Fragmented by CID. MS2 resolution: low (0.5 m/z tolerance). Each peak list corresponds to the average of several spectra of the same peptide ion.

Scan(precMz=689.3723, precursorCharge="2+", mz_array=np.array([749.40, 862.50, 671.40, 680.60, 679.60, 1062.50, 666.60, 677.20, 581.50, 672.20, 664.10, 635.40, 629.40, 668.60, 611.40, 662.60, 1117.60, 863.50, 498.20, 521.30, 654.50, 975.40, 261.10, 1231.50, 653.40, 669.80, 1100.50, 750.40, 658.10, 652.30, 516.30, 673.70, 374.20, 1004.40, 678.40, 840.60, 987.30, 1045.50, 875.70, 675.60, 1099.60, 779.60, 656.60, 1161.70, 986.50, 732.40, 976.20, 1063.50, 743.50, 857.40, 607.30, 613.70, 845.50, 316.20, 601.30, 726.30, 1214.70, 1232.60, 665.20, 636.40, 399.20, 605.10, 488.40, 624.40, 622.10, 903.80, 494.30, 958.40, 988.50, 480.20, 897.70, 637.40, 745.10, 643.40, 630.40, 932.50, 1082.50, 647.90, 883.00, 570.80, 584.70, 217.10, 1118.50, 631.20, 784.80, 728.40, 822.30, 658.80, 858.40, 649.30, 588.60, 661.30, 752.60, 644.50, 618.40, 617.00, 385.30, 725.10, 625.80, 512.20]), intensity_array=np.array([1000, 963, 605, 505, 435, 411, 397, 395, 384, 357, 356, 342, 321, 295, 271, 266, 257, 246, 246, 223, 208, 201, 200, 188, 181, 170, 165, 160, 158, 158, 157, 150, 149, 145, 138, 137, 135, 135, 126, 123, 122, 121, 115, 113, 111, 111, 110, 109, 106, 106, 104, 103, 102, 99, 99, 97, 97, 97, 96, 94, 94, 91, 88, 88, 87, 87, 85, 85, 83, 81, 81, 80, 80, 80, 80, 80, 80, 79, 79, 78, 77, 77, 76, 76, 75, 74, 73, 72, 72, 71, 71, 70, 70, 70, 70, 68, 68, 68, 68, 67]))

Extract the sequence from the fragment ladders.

Given a precursor m/z of 689.3723 and a charge of 2+, the neutral mass equals 1376.730 Da.

y series (read from the C-terminus; start 19.018, water plus a proton):
y2 261.10: +242.08 = perhaps E + L/I, or K/Q + N (order unknown)
y3 374.20: +113.10 = L/I
y4 521.30: +147.10 = F
y5 635.40: +114.10 = N
y6 749.40: +114.00 = N
y7 862.50: +113.10 = L/I
y8 975.40: +112.90 = L/I
y9 1062.50: +87.10 = S
y10 1161.70: +99.20 = V
MH+ exceeds the last y ion by 216.04, corresponding to perhaps C + L/I, or D + T, or E + S (order unknown)

The b-ion series, read from the N-terminus, with a start of 1.007 (one proton):
b2 217.10: +216.09 = perhaps C + L/I, or D + T, or E + S (order unknown)
b3 316.20: +99.10 = V
b5 516.30: +200.10 = perhaps A + E, or C + P, or L/I + S, or T + V (order unknown)
b6 629.40: +113.10 = L/I
b7 743.50: +114.10 = N
b8 857.40: +113.90 = N
b9 1004.40: +147.00 = F
b10 1117.60: +113.20 = L/I
b11 1231.50: +113.90 = N
Step from the last b ion to MH+ less water: 128.23 = K/Q

Result: (216.09 Da)VSLLNNFLN(K/Q), incomplete where a mass is shown. Each L may be isoleucine.

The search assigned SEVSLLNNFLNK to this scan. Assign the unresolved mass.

The gap of 216.09 is SE, calculated 216.075.
The peptide's calculated mass is 1376.730 Da.

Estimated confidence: almost certain
Fragment assignments:
- b2, 217.10
- y2, 261.10
- b3, 316.20
- y3, 374.20
- b4-H2O, 385.30
- y8^2 or a5, 488.40
- b5-H2O, 498.20
- b5, 516.30
- y4, 521.30
- y10^2, 581.50
- b6-H2O, 611.40
- y5-NH3, 618.40
- b6, 629.40
- b6 13C, 630.40
- y5, 635.40
- y5 13C, 636.40
- p-H2O^2, 680.60
- b7-NH3, 726.30
- y6-NH3, 732.40
- b7, 743.50
- y6, 749.40
- y6 13C, 750.40
- y7-NH3, 845.50
- b8, 857.40
- b8 13C, 858.40
- y7, 862.50
- y7 13C, 863.50
- y8, 975.40
- b9-H2O, 986.50
- b9, 1004.40
- y9, 1062.50
- y9 13C, 1063.50
- b10-H2O, 1099.60
- b10-NH3, 1100.50
- b10, 1117.60
- b10 13C, 1118.50
- y10, 1161.70
- b11-NH3, 1214.70
- b11, 1231.50
- b11 13C, 1232.60